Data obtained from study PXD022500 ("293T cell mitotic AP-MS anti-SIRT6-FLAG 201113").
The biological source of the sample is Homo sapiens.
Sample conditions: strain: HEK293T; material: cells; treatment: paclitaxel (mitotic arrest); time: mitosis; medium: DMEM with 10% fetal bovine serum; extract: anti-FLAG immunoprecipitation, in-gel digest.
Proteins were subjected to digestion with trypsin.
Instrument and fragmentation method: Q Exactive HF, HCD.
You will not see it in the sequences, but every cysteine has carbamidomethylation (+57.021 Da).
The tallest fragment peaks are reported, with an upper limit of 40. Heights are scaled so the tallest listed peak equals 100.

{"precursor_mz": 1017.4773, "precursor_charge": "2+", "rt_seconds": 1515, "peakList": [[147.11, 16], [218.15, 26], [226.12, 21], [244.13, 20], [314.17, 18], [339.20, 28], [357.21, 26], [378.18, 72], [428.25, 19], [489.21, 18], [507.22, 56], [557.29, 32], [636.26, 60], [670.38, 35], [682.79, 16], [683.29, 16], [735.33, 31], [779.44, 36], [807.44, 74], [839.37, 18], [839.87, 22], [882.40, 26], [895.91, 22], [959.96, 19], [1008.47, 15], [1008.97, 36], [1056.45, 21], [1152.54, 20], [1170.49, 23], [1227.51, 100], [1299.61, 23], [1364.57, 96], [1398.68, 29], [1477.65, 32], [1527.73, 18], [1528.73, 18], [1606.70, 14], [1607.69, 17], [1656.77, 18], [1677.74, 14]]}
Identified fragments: none
Sequences that fit: not identified